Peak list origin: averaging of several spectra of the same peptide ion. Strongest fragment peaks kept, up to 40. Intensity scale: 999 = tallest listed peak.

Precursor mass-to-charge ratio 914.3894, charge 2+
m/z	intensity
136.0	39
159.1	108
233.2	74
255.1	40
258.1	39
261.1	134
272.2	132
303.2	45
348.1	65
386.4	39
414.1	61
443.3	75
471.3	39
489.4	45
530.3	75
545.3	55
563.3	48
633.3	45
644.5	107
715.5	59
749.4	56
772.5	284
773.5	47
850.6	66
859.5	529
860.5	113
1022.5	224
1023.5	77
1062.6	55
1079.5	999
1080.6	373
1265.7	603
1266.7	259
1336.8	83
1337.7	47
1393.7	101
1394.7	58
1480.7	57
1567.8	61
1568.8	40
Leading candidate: MESSGAWGYSGANSGNPR, probability 0.99
PTMs: none
Chemical formula: C75H110N24O28S
Theoretical neutral mass: 1826.7642 Da
Stretches of unproven order: M1-E2, P17-R18
Explained peaks: 136.0: imm Y, 159.1: imm W, 233.2: a2, 255.1: y2-NH3, 261.1: b2, 272.2: y2, 348.1: b3, 386.4: y3, 443.3: y4, 530.3: y5, 545.3: b6-H2O, 563.3: b6, 633.3: y12²⁺, 644.5: y6, 715.5: y7, 749.4: b7, 772.5: y8, 773.5: y8 13C, 859.5: y9, 860.5: y9 13C, 1022.5: y10, 1023.5: y10 13C, 1062.6: y11-NH3, 1079.5: y11, 1080.6: y11 13C, 1265.7: y12, 1266.7: y12 13C, 1336.8: y13, 1337.7: y13 13C, 1393.7: y14, 1394.7: y14 13C, 1480.7: y15, 1567.8: y16, 1568.8: y16 13C

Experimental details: Source species: Zea mays. Fragmentation was done with HCD. Low-resolution MS/MS; allow 0.5 m/z on fragment masses.